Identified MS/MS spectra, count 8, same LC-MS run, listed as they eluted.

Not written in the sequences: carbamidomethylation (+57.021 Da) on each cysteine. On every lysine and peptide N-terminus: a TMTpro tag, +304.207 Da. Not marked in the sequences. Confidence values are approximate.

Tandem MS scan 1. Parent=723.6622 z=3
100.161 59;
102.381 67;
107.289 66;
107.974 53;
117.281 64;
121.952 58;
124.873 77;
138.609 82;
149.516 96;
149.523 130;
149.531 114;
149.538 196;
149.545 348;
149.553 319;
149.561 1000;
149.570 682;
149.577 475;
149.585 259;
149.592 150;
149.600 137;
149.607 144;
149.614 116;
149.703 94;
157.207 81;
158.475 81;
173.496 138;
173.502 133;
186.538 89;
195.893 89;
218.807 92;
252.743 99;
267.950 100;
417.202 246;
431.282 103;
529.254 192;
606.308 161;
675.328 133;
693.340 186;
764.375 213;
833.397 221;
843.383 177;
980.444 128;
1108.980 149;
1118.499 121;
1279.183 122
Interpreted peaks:
| m/z | ion |
|---|---|
| 529.254 | y4 |
| 843.383 | y7 |
| 1118.499 | y10 |
| 606.308 | b3 |
| 693.340 | b4 |
| 764.375 | b5 |
| 980.444 | b7 |
| 675.328 | b4-H2O |
| 833.397 | b6-H2O |
Call: ADDSASEASSTGQEPCPR (0.90)
Mods: only the fixed ones; From protein: Kelch domain-containing protein 4 (Klhdc4, Q921I2); Species: Mus musculus; Precursor neutral mass: 2167.965 Da; Stretches of unproven order: A1-D3, S6-E7, S9-T11, G12-E14, P15-R18

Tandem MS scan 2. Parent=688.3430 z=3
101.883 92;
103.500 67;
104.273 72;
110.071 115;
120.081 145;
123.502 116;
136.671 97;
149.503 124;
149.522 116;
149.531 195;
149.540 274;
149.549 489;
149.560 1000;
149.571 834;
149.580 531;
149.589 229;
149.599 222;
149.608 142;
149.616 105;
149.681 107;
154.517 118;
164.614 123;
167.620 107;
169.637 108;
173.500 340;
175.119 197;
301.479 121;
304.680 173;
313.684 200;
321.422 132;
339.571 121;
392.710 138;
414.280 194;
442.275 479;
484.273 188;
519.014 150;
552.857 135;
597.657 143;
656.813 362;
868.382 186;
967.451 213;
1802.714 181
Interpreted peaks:
| m/z | ion |
|---|---|
| 175.119 | y1 |
| 868.382 | y7 |
| 967.451 | y8 |
| 442.275 | b1 |
| 313.684 | b3^2 |
| 484.273 | b6^2 |
| 304.680 | b3-H2O^2 |
| 414.280 | a1 |
| 110.071 | imm(H) |
| 120.081 | imm(F) |
Call: HPSVNQEVTFDESNR (0.90)
Mods: only the fixed ones; From protein: Metal transporter CNNM3 (Cnnm3, Q32NY4); Species: Mus musculus; Precursor neutral mass: 2062.007 Da; Stretches of unproven order: P2-S3, V4-Q6, T9-N14

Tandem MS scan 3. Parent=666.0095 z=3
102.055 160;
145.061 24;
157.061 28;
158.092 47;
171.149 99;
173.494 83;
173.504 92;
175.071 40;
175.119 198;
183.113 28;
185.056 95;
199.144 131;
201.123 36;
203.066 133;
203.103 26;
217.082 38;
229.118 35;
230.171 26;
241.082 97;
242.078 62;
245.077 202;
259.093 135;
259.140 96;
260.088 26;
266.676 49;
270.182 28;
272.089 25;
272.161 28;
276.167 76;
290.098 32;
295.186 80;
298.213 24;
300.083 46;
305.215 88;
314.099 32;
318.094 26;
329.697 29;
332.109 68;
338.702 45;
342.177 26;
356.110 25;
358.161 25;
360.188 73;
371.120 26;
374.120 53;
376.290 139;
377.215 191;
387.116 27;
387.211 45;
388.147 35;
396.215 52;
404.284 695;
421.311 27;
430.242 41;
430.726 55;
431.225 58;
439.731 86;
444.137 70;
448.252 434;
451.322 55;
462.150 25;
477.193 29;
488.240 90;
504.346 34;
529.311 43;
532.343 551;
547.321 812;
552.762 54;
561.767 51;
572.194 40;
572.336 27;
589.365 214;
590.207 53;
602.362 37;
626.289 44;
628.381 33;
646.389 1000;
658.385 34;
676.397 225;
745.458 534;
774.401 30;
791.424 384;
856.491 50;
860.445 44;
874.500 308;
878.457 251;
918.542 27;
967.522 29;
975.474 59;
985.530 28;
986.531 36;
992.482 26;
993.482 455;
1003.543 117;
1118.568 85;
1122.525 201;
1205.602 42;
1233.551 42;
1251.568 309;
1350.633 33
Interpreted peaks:
| m/z | ion |
|---|---|
| 175.119 | y1 |
| 276.167 | y2 |
| 377.215 | y3 |
| 448.252 | y4 |
| 547.321 | y5 |
| 646.389 | y6 |
| 745.458 | y7 |
| 874.500 | y8 |
| 1003.543 | y9 |
| 1118.568 | y10 |
| 1205.602 | y11 |
| 404.284 | b1 |
| 532.343 | b2 |
| 589.365 | b3 |
| 676.397 | b4 |
| 791.424 | b5 |
| 878.457 | b6 |
| 993.482 | b7 |
| 1122.525 | b8 |
| 1251.568 | b9 |
| 1350.633 | b10 |
| 158.092 | y1-NH3 |
| 259.140 | y2-NH3 |
| 360.188 | y3-NH3 |
| 430.242 | y4-H2O |
| 431.225 | y4-NH3 |
| 529.311 | y5-H2O |
| 628.381 | y6-H2O |
| 856.491 | y8-H2O |
| 985.530 | y9-H2O |
| 572.336 | b3-NH3 |
| 658.385 | b4-H2O |
| 774.401 | b5-NH3 |
| 860.445 | b6-H2O |
| 975.474 | b7-H2O |
| 1233.551 | b9-H2O |
| 376.290 | a1 |
| 504.346 | a2 |
| 145.061 | internal GS |
| 171.149 | internal VV-CO |
| 175.071 | internal SD-CO |
| 185.056 | internal SD-H2O |
| 199.144 | internal VV |
| 201.123 | internal EV-CO |
| 203.066 | internal SD |
| 203.103 | internal TT |
| 217.082 | internal DE-CO |
| 229.118 | internal EV |
| 241.082 | internal EE-H2O |
| 242.078 | internal GSD-H2O |
| 245.077 | internal DE |
| 259.093 | internal EE |
| 260.088 | internal GSD |
| 270.182 | internal VVA |
| 272.089 | internal SDS-H2O |
| 272.161 | internal VAT |
| 290.098 | internal SDS |
| 298.213 | internal VVV |
| 300.083 | internal DSD-H2O |
| 314.099 | internal SDE-H2O |
| 318.094 | internal DSD |
| 332.109 | internal SDE |
| 356.110 | internal DEE-H2O |
| 358.161 | internal EEV |
| 374.120 | internal DEE |
| 388.147 | internal QGSD |
| 102.055 | imm(E) |
| 305.215 | intact tag |
Call: VQGSDSDEEVVVATTR (0.99)
Mods: only the fixed ones; From protein: Valine--tRNA ligase (Vars1, Q9Z1Q9); Species: Mus musculus; Precursor neutral mass: 1995.007 Da; Stretches of unproven order: none

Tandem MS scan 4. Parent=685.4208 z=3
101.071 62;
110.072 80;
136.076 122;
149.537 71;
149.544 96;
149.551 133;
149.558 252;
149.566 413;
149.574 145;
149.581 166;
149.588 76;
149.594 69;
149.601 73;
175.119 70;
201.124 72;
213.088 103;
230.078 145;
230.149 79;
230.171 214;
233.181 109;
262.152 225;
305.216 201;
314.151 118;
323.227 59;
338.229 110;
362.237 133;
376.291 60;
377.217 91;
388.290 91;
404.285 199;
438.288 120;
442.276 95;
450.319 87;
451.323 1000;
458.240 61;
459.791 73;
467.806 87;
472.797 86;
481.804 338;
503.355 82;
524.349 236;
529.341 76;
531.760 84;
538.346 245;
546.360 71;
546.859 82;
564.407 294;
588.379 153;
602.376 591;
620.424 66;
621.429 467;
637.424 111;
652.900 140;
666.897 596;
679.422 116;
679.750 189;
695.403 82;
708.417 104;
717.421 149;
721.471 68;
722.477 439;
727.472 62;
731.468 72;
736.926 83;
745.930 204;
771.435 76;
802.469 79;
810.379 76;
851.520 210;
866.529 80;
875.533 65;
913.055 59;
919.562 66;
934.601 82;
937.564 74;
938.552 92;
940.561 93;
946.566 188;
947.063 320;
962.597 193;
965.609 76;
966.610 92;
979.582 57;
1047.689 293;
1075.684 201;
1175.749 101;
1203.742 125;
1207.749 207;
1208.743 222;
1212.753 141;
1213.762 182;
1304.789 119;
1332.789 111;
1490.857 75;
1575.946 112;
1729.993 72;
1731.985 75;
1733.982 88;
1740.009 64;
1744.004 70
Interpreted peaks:
| m/z | ion |
|---|---|
| 451.323 | y1 |
| 564.407 | y2 |
| 621.429 | y3 |
| 722.477 | y4 |
| 851.520 | y5 |
| 979.582 | y6 |
| 338.229 | b3^2 |
| 438.288 | b5^2 |
| 962.597 | b6 |
| 481.804 | b6^2 |
| 1075.684 | b7 |
| 538.346 | b7^2 |
| 1203.742 | b8 |
| 602.376 | b8^2 |
| 1332.789 | b9 |
| 666.897 | b9^2 |
| 717.421 | b10^2 |
| 1490.857 | b11 |
| 745.930 | b11^2 |
| 802.469 | b12^2 |
| 1575.946 | y12-H2O |
| 472.797 | b6-H2O^2 |
| 529.341 | b7-H2O^2 |
| 708.417 | b10-H2O^2 |
| 736.926 | b11-H2O^2 |
| 934.601 | a6 |
| 1047.689 | a7 |
| 1175.749 | a8 |
| 1304.789 | a9 |
| 679.422 | p-H2O^3 |
| 679.750 | p-NH3^3 |
| 201.124 | internal TV |
| 101.071 | imm(Q) |
| 305.216 | intact tag |
Call: RLTVTSLQETGLK (0.99)
Mods: only the fixed ones; From protein: Filamin-C (Flnc, Q8VHX6); Species: Mus musculus; Precursor neutral mass: 2053.241 Da; Stretches of unproven order: R1-T3, V4-T5

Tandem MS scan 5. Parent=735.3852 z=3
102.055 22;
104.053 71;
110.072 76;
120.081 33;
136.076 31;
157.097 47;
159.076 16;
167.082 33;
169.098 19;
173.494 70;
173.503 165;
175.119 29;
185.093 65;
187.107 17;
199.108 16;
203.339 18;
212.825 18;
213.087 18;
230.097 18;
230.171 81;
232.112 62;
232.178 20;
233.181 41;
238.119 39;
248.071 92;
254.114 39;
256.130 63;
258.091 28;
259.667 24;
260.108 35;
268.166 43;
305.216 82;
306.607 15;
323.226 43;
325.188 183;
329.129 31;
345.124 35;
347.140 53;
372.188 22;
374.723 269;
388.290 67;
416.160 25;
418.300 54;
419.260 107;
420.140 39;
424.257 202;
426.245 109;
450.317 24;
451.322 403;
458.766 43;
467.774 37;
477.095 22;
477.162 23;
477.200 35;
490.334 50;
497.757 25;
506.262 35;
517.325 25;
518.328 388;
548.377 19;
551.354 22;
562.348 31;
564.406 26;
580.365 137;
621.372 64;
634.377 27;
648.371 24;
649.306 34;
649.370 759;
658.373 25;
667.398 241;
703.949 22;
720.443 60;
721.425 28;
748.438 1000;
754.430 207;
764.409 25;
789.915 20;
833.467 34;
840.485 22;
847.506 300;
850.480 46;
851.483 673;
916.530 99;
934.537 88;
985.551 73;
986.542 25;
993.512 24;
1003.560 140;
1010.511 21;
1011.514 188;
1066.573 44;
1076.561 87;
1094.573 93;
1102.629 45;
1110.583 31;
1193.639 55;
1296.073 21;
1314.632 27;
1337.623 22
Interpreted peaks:
| m/z | ion |
|---|---|
| 451.322 | y1 |
| 580.365 | y2 |
| 667.398 | y3 |
| 754.430 | y4 |
| 851.483 | y5 |
| 426.245 | y5^2 |
| 1011.514 | y6 |
| 506.262 | y6^2 |
| 1110.583 | y7 |
| 419.260 | b1 |
| 518.328 | b2 |
| 649.370 | b3 |
| 748.438 | b4 |
| 847.506 | b5 |
| 934.537 | b6 |
| 1094.573 | b7 |
| 1193.639 | b8 |
| 833.467 | y5-H2O |
| 993.512 | y6-H2O |
| 916.530 | b6-H2O |
| 1076.561 | b7-H2O |
| 490.334 | a2 |
| 621.372 | a3 |
| 720.443 | a4 |
| 1066.573 | a7 |
| 157.097 | internal PS-CO |
| 167.082 | internal PS-H2O |
| 169.098 | internal VS-H2O |
| 185.093 | internal PS |
| 187.107 | internal VS |
| 230.097 | internal CP-CO |
| 232.112 | internal CV-CO |
| 248.071 | internal SC |
| 258.091 | internal CP |
| 260.108 | internal CV |
| 329.129 | internal VSC-H2O |
| 345.124 | internal CPS |
| 347.140 | internal VSC |
| 420.140 | internal CVC |
| 102.055 | imm(E) |
| 104.053 | imm(M) |
| 305.216 | intact tag |
Call: NVMVVSCVCPSSEK (0.99)
Mods: only the fixed ones; From protein: Serine/threonine-protein phosphatase 4 regulatory subunit 2 (Ppp4r2, Q0VGB7); Species: Mus musculus; Precursor neutral mass: 2203.134 Da; Stretches of unproven order: none

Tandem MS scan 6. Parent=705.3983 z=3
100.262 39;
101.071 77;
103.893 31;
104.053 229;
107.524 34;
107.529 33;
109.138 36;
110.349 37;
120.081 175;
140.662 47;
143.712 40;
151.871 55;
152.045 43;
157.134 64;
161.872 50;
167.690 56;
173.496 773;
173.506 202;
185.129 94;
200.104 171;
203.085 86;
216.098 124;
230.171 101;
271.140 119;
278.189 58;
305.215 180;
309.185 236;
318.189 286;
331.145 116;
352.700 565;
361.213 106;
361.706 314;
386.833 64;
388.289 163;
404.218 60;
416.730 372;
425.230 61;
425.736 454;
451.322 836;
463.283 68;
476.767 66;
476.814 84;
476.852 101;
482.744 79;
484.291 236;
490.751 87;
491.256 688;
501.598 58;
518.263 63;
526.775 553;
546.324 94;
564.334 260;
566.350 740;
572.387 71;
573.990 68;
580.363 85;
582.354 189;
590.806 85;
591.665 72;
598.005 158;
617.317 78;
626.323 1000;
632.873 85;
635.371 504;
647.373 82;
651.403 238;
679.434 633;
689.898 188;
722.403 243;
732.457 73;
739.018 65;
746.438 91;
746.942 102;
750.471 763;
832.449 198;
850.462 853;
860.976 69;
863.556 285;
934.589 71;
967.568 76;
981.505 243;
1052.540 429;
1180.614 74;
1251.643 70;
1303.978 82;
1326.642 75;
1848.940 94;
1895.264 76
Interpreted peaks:
| m/z | ion |
|---|---|
| 451.322 | y1 |
| 566.350 | y2 |
| 679.434 | y3 |
| 750.471 | y4 |
| 863.556 | y5 |
| 934.589 | y6 |
| 632.873 | y9^2 |
| 463.283 | b2 |
| 564.334 | b3 |
| 635.371 | b4 |
| 722.403 | b5 |
| 850.462 | b6 |
| 981.505 | b7 |
| 1052.540 | b8 |
| 1251.643 | b10 |
| 732.457 | y4-H2O |
| 546.324 | b3-H2O |
| 832.449 | b6-H2O |
| 271.140 | internal AQA |
| 331.145 | internal QMA |
| 101.071 | imm(Q) |
| 104.053 | imm(M) |
| 305.215 | intact tag |
Call: GTTASQMAQALALDK (0.99)
Mods: only the fixed ones; Precursor neutral mass: 2113.173 Da; Stretches of unproven order: G1-T2

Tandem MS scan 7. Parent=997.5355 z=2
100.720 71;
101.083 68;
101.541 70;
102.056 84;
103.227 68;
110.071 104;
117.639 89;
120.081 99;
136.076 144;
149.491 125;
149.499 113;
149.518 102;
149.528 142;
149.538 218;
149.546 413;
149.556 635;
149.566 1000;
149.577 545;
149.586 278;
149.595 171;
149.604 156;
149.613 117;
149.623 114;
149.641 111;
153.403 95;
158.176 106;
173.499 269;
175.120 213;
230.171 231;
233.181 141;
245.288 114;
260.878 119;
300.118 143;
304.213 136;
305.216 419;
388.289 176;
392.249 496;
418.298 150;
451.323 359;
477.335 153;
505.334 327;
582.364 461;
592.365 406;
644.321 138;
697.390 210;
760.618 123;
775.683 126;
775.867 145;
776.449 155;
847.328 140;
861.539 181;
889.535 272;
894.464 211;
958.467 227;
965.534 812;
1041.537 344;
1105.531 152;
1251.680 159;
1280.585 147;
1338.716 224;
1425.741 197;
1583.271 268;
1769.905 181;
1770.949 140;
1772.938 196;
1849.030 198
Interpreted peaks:
| m/z | ion |
|---|---|
| 451.323 | y1 |
| 582.364 | y2 |
| 697.390 | y3 |
| 958.467 | y6 |
| 1105.531 | y7 |
| 392.249 | b1 |
| 505.334 | b2 |
| 592.365 | b3 |
| 776.449 | b5 |
| 889.535 | b6 |
| 1041.537 | y7-CH4SO |
| 644.321 | y9-H2O^2 |
| 1338.716 | y10-CH4SO |
| 1425.741 | y11-CH4SO |
| 477.335 | a2 |
| 861.539 | a6 |
| 965.534 | p-CH4SO^2 |
| 120.081 | imm(F) |
| 305.216 | intact tag |
Call: SISPSIFGGM[Oxidation]DMK (0.99)
Mods: oxidation on M10; From protein: DNA replication licensing factor MCM5 (Mcm5, P49718); Species: Mus musculus; Precursor neutral mass: 1993.056 Da; Stretches of unproven order: P4-S5, G8-M10

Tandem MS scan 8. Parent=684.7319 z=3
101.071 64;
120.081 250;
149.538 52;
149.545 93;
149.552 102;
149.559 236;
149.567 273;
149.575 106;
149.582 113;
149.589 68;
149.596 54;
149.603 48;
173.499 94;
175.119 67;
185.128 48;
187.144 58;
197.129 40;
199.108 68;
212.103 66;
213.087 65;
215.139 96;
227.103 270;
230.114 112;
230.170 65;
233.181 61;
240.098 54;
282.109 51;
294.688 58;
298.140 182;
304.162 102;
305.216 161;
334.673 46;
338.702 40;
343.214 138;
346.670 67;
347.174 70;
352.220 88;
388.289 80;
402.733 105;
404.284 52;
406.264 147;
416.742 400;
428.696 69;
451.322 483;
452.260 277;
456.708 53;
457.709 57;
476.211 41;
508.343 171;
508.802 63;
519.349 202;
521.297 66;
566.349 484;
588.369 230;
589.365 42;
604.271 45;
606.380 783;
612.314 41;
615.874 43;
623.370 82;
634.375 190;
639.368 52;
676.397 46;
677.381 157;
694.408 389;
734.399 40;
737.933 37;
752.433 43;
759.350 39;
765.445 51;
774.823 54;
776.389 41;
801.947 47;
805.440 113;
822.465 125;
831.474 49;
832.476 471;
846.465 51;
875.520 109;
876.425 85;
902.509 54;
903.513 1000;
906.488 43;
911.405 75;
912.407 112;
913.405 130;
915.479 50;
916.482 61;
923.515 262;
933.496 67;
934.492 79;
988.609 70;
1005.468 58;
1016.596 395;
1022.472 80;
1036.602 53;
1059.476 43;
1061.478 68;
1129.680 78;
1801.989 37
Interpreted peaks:
| m/z | ion |
|---|---|
| 451.322 | y1 |
| 566.349 | y2 |
| 694.408 | y3 |
| 822.465 | y4 |
| 923.515 | y5 |
| 1036.602 | y6 |
| 406.264 | b1 |
| 519.349 | b2 |
| 606.380 | b3 |
| 832.476 | b5 |
| 903.513 | b6 |
| 1016.596 | b7 |
| 1129.680 | b8 |
| 676.397 | y3-H2O |
| 677.381 | y3-NH3 |
| 338.702 | y3-H2O^2 |
| 805.440 | y4-NH3 |
| 402.733 | y4-H2O^2 |
| 906.488 | y5-NH3 |
| 588.369 | b3-H2O |
| 875.520 | a6 |
| 988.609 | a7 |
| 185.128 | internal AL |
| 187.144 | internal LT-CO |
| 197.129 | internal LT-H2O |
| 199.108 | internal PE-CO |
| 212.103 | internal TQ-H2O |
| 215.139 | internal LT |
| 227.103 | internal PE |
| 230.114 | internal TQ |
| 298.140 | internal PEA |
| 101.071 | imm(Q) |
| 305.216 | intact tag |
Call: TISPEALLTQQDK (0.99)
Mods: only the fixed ones; From protein: Mitotic checkpoint serine/threonine-protein kinase BUB1 beta (Bub1b, Q9Z1S0); Species: Mus musculus; Precursor neutral mass: 2051.174 Da; Stretches of unproven order: P4-E5

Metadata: Sample origin: Mus musculus. Digested with trypsin. How were the spectra acquired? On Orbitrap Fusion, using HCD.